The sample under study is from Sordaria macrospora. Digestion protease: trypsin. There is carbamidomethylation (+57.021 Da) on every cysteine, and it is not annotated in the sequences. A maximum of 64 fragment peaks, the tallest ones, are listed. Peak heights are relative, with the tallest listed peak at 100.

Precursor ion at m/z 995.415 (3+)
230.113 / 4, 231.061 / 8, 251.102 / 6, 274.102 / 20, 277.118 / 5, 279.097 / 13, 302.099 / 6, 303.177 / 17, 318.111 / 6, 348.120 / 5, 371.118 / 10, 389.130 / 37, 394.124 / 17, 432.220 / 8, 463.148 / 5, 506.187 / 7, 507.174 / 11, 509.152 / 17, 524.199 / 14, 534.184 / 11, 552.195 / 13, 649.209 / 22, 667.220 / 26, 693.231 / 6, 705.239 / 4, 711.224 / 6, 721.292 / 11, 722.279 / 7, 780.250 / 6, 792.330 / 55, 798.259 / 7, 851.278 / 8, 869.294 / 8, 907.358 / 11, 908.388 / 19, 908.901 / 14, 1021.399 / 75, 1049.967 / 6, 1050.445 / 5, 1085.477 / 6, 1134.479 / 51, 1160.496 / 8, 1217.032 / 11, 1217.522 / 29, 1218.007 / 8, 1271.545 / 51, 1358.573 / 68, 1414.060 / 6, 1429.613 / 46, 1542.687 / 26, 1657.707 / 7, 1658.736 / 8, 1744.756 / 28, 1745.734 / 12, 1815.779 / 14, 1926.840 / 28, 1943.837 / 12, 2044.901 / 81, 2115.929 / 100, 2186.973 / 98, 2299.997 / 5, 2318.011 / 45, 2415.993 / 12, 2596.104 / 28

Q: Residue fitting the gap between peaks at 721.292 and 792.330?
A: A difference of 71.038 is observed; it matches alanine (A), residue mass 71.037.

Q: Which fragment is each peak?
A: 2115.929 y19+, 2186.973 y20+, 2044.901 y18+, 1021.399 y8+, 1358.573 y11+, 792.330 y6+, 1134.479 y9+, 1271.545 y10+, 1429.613 y12+, 2318.011 y21+, 389.130 b4+, 1744.756 y15+, 1926.840 y17-NH3+, 2596.104 y23+, 667.220 b6+, 1542.687 y13+, 649.209 b6-H2O+, 274.102 b3+, 908.388 y16++, 509.152 internal-DDYD, 394.124 internal-DDY, 303.177 y2+, 1815.779 y16+, 524.199 a5+, 279.097 internal-DY, 552.195 b5+, 2415.993 y22-NH3+, 1943.837 y17+, 907.358 y7+, 721.292 y5+, 534.184 b5-H2O+, 1217.032 y22++, 371.118 b4-H2O+, 869.294 b8+, 231.061 internal-DD, 432.220 y3+, 851.278 b8-H2O+, 798.259 b7+, 1657.707 y14+, 1049.967 y19-NH3++, 1085.477 y20-NH3++, 318.111 internal-DMA, 302.099 internal-ADD, 251.102 internal-DY-CO, 780.250 b7-H2O+, 2299.997 y21-H2O+, 230.113 internal-TQ

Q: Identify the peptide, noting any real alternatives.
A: SADDYDMAATQASDLASHINDACEEQR
Confidence in the match: 99%

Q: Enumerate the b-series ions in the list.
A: b3, b4, b5, b6, b7 and b8.

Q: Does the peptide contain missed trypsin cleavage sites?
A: There are none.